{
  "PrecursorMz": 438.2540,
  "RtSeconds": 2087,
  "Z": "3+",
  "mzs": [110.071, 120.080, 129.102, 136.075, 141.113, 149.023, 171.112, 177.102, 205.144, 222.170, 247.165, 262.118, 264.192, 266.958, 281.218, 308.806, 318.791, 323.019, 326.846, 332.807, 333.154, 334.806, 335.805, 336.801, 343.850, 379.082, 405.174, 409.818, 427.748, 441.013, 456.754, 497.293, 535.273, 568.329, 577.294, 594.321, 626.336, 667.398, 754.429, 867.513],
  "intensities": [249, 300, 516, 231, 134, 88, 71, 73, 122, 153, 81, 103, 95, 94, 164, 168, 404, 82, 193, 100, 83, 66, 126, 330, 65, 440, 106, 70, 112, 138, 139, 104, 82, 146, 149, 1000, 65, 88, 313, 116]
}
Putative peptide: LGGFALSVAHGRK
Estimated probability: 99%
Mods: none
Calculated monoisotopic mass: 1311.7412 Da
Intensity explained: 27%
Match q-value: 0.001
Protein match: Tyrosine-protein kinase SYK (SYK, P43405)
Organism: Homo sapiens
Neutral mass: 1311.740 Da
Order taken from the database: L1-G2, G3-A5, H10-K13
Fragment assignments: 129.102: y1-H2O; 754.429: y7; 120.080: imm. F; 110.071: imm. H; 568.329: y5; 867.513: y8; 497.293: y4; 667.398: y6; 171.112: b2

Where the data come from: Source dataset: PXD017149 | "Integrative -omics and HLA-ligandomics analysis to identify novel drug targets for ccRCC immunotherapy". The origin of the sample is Homo sapiens. Sample conditions: material: tumor tissue; clinical group: clear cell renal cell carcinoma; extract: HLA class II peptides (Tü39 and L243 immunoprecipitation). There was no protease digestion in this experiment. MS instrument: LTQ Orbitrap | fragmentation: HCD.